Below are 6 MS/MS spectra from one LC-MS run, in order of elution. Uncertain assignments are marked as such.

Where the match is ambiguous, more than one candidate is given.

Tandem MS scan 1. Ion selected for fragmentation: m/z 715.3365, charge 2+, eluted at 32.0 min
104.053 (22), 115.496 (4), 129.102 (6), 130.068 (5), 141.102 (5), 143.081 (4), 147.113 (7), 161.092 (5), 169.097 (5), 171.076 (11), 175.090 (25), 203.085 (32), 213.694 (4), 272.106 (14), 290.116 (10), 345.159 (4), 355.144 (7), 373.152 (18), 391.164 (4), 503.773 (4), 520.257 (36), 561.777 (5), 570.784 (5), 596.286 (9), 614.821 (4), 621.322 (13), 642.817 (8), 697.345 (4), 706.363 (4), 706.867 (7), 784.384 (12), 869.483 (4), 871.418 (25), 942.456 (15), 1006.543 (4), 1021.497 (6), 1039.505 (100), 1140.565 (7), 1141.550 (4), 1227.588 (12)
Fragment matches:
ion	m/z
Imm-M	104.053
y1-H2O	129.102
PA-CO internal	141.102
y1	147.113
PA internal	169.097
a2	175.090
b2	203.085
b3-H2O	272.106
b3	290.116
b4-H2O	373.152
b4	391.164
y10 2+	520.257
y11-H2O 2+	561.777
y11 2+	570.784
y6	621.322
y7	784.384
y8	871.418
y9	942.456
y10-H2O	1021.497
y10	1039.505
y11	1140.565
y12	1227.588
Top hit: MASTPASYGNTTTK (secure)
Molecular formula: C59H96N16O23S | Precursor error: +2.1 ppm | Intensity explained: 80% | Bonds covered: 8 of 13

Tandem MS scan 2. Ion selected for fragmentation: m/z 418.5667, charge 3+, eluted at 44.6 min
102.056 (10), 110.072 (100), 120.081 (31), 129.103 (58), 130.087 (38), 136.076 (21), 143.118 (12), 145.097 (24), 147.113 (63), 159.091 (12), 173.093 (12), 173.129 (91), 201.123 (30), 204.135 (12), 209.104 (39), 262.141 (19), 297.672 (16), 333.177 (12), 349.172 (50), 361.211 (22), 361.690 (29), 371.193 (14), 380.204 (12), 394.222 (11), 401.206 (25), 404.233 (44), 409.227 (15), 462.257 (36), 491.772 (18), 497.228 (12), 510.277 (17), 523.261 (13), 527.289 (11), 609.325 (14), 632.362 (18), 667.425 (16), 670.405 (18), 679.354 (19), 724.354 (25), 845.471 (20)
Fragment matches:
ion	m/z
Imm-H	110.072
y1-H2O	129.103
y1-NH3	130.087
y1	147.113
a2	173.129
b2	201.123
AH internal	209.104
y2	262.141
y3	349.172
y4	462.257
y9 2+	491.772
b5	523.261
y10 2+	527.289
y6	632.362
b7	679.354
y8	845.471
Top hit: SLAHNVGIISDK (secure)
Molecular formula: C54H92N16O18 | Precursor error: +0.6 ppm | Intensity explained: 59% | Bonds covered: 10 of 11

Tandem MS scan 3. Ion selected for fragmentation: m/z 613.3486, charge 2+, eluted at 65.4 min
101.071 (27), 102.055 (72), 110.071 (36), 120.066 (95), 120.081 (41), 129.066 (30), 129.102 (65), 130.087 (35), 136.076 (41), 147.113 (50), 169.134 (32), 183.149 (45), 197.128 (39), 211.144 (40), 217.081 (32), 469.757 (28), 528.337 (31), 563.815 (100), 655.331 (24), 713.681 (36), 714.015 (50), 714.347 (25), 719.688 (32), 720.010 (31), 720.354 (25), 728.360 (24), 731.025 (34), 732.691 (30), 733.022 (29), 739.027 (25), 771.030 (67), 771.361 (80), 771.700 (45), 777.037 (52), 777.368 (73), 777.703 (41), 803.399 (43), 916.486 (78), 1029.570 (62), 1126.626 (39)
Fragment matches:
ion	m/z
Imm-Q	101.071
a2	169.134
b2	197.128
y11 2+	563.815
y8	803.399
y9	916.486
y10	1029.570
y11	1126.626
Top hit: VPLIQRGSAN[Deamidated]GL (uncertain)

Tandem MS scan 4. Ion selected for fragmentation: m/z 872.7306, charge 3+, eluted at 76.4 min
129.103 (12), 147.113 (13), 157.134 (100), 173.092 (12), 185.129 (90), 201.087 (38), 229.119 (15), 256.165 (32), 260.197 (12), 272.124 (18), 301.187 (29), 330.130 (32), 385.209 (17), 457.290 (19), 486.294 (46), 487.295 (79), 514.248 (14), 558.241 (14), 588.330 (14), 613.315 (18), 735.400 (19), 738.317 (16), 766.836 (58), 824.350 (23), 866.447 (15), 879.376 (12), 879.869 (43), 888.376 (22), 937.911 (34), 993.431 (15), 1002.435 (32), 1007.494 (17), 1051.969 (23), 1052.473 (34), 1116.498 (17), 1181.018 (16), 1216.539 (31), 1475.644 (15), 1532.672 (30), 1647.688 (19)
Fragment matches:
ion	m/z
y1-H2O	129.103
y1	147.113
a2	157.134
AE-CO internal	173.092
b2	185.129
AE internal	201.087
EV internal	229.119
b3	256.165
y3	301.187
AEE internal	330.130
b4	385.209
y4	457.290
b5	514.248
y5	588.330
b6	613.315
y6	735.400
y13 2+	738.317
y14 2+	766.836
y15 2+	824.350
y7	866.447
y16-H2O 2+	879.376
y16-NH3 2+	879.869
y16 2+	888.376
y17 2+	937.911
y18-H2O 2+	993.431
y18 2+	1002.435
y19 2+	1051.969
y19 2+ isotope	1052.473
y20 2+	1116.498
y21 2+	1181.018
y22 2+	1216.539
y13	1475.644
y14	1532.672
y15	1647.688
Top hit: ALAEEVEVQDGPNDD[Dehydrated]GEMFMRPGK (outside chance); or ALAEEVEVQDGPND[Dehydrated]DGEMFMRPGK (outside chance); or ALAEEVEVQDGPNDDGE[Dehydrated]MFMRPGK (outside chance)
The site of the modification is ambiguous.

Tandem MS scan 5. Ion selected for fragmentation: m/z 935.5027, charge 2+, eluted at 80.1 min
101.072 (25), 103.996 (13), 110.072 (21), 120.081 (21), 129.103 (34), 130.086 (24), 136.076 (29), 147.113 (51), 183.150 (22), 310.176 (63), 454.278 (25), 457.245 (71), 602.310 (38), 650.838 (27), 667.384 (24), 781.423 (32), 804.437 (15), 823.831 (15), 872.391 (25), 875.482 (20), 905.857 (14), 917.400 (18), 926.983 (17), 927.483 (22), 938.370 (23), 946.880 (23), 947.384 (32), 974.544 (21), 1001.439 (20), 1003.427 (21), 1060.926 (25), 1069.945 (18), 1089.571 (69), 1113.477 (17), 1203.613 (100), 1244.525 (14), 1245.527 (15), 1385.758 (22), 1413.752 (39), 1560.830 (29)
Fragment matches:
ion	m/z
Imm-F	120.081
y1-H2O	129.103
y1-NH3	130.086
Imm-Y	136.076
y1	147.113
y2	310.176
y3	457.245
b12 2+	602.310
b13 2+	650.838
y5	667.384
y6	781.423
b8	804.437
b9	875.482
precursor-NH3 2+	926.983
precursor-NH3 2+ isotope	927.483
b10	974.544
b11	1089.571
b12	1203.613
a14	1385.758
b14	1413.752
b15	1560.830
Top hit: RSLGVGYAAVDNPIFYK (secure)
Molecular formula: C87H132N22O24 | Precursor error: +6.6 ppm | Intensity explained: 66% | Bonds covered: 9 of 16

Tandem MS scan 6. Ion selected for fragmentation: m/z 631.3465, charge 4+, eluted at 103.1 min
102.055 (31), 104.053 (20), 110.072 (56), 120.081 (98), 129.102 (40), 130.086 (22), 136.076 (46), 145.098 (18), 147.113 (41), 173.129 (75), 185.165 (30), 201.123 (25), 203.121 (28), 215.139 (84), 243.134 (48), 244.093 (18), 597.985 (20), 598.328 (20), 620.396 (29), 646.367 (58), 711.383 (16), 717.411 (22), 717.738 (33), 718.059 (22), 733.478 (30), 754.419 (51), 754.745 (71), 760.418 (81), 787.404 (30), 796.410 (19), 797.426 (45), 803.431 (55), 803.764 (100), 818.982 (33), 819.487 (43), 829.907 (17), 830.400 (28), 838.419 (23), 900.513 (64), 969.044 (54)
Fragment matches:
ion	m/z
Imm-E	102.055
Imm-H	110.072
Imm-F	120.081
y1-H2O	129.102
y1-NH3	130.086
Imm-Y	136.076
y1	147.113
TV-CO internal	173.129
TV internal	201.123
a2	215.139
b2	243.134
EN internal	244.093
y5	620.396
y16 3+	646.367
y18 3+	717.411
y6	733.478
y19 3+	760.418
y20 3+	803.431
y20 3+ isotope	803.764
y14 2+	818.982
y14 2+ isotope	819.487
b14-NH3 2+	829.907
b14 2+	838.419
y15 2+	900.513
y16 2+	969.044
Top hit: LEENVHYFGRTVETLLLRFGK picked at isotope +1 (secure)
Molecular formula: C116H181N31O32 | Intensity explained: 73% | Bonds covered: 10 of 20

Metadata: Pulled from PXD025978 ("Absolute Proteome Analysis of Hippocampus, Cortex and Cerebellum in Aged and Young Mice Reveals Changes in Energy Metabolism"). Taxonomy: Mus musculus. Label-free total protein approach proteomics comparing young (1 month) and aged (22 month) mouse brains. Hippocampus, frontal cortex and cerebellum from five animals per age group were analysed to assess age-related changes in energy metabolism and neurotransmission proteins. Experimental condition: strain: C57BL/10J; extract: SDS lysate, MED FASP LysC and trypsin digest. Enzymatic digestion was performed using trypsin. The fragmentation method was HCD, and the measurements were made on Q Exactive HF.